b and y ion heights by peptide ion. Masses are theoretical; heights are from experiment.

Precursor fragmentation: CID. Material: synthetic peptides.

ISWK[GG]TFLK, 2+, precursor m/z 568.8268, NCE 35
	[201.123,5] b2
	[260.197,4] y2
	[387.203,1] b3
	[407.265,8] y3
	[468.769,100] y6++
	[508.313,28] y4
	[512.285,42] y7++
	[629.341,11] b4
	[730.388,4] b5
	[750.451,21] y5
	[877.457,6] b6
	[936.530,25] y6
	[990.541,19] b7
	[1023.562,13] y7

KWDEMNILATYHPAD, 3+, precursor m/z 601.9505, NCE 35
	[301.632,16] y5++
	[302.135,25] y3
	[352.156,5] y6++
	[387.674,11] y7++
	[402.671,11] b6++
	[439.194,9] y4
	[444.217,18] y8++
	[459.213,57] b7++
	[500.759,7] y9++
	[515.755,57] b8++
	[551.273,32] b9++
	[557.780,18] y10++
	[559.251,7] b4
	[683.329,9] b11++
	[690.292,7] b5
	[703.305,73] y6
	[745.335,2] y13++
	[751.858,45] b12++
	[774.342,100] y7
	[800.385,5] b13++
	[804.334,52] b6
	[835.903,18] b14++
	[838.375,9] y14++
	[887.426,30] y8
	[917.419,77] b7
	[1030.503,11] b8
	[1101.540,2] b9

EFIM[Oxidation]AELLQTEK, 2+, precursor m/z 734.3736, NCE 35
	[276.155,6] y2
	[277.118,11] b2
	[377.203,60] y3
	[390.202,6] b3
	[505.262,93] y4
	[537.238,12] b4
	[539.776,24] y9++
	[608.275,12] b5
	[618.346,89] y5
	[669.852,4] y11++
	[850.401,27] b7
	[860.472,64] y7
	[931.509,100] y8
	[963.486,45] b8
	[1078.545,61] y9
	[1091.544,26] b9
	[1191.629,13] y10
	[1192.592,10] b10
	[1321.634,7] b11

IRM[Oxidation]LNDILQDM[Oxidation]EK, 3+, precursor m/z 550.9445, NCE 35
	[265.660,2] b4++
	[270.192,2] b2
	[276.155,4] y2
	[322.681,1] b5++
	[333.642,14] y5++
	[380.195,23] b6++
	[390.184,42] y6++
	[417.228,2] b3
	[423.191,62] y3
	[436.737,99] b7++
	[446.726,13] y7++
	[493.279,79] b8++
	[504.239,8] y8++
	[530.312,10] b4
	[538.218,39] y4
	[557.308,5] b9++
	[614.821,11] b10++
	[617.803,3] y10++
	[644.355,9] b5
	[666.276,89] y5
	[688.339,80] b11++
	[691.321,3] y11++
	[752.860,10] b12++
	[759.382,32] b6
	[769.371,3] y12++
	[779.360,100] y6
	[872.466,39] b7
	[892.444,4] y7
	[985.550,4] b8
	[1007.471,3] y8

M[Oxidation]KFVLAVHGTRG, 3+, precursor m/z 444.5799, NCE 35
	[167.098,2] y3++
	[195.608,3] y4++
	[212.107,10] b3++
	[261.641,1] b4++
	[264.138,74] y5++
	[276.138,8] b2
	[313.672,15] y6++
	[318.183,2] b5++
	[333.188,5] y3
	[349.191,13] y7++
	[353.701,3] b6++
	[390.210,69] y4
	[403.236,8] b7++
	[405.733,20] y8++
	[423.206,100] b3
	[455.267,23] y9++
	[471.765,12] b8++
	[500.276,5] b9++
	[522.274,6] b4
	[527.268,51] y5
	[528.801,68] y10++
	[550.800,2] b10++
	[592.849,18] y11++
	[626.337,10] y6
	[628.850,4] b11++
	[635.359,4] b5
	[697.374,9] y7
	[706.396,18] b6
	[805.464,22] b7
	[810.458,5] y8

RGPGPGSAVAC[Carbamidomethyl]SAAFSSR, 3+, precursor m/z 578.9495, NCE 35
	[175.119,1] y1
	[262.151,15] y2
	[305.159,1] b7++
	[340.677,6] b8++
	[349.183,37] y3
	[363.182,1] y7++
	[368.204,1] b4
	[390.212,20] b9++
	[425.730,46] b10++
	[443.198,15] y8++
	[478.716,16] y9++
	[496.251,65] y4
	[505.745,39] b11++
	[528.251,5] y10++
	[549.261,22] b12++
	[563.769,2] y11++
	[567.289,100] y5
	[620.299,63] b14++
	[638.326,19] y6
	[680.347,12] b8
	[693.833,58] b15++
	[725.358,23] y7
	[737.349,43] b16++
	[761.359,1] y16++
	[779.416,13] b9
	[780.865,9] b17++
	[789.870,2] y17++
	[850.453,8] b10
	[885.388,20] y8
	[956.425,15] y9
	[1010.484,2] b11
	[1055.494,1] y10

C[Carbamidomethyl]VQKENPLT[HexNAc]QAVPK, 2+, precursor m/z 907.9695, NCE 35
	[343.234,17] y3
	[388.165,29] b3
	[414.271,10] y4
	[428.703,5] b7++
	[485.245,13] b8++
	[516.260,20] b4
	[542.330,17] y5
	[637.308,8] b9++
	[645.302,27] b5
	[650.343,9] y10++
	[714.391,25] y11++
	[736.856,8] b11++
	[759.345,83] b6
	[778.420,33] y12++
	[827.954,18] y13++
	[834.917,27] b13++
	[846.457,34] y6
	[856.398,34] b7
	[959.541,6] y7
	[969.482,22] b8
	[1056.594,58] y8
	[1170.636,52] y9
	[1273.609,3] b9
	[1299.679,63] y10
	[1427.774,15] y11
	[1472.705,12] b11
	[1555.833,3] y12
	[1571.773,100] b12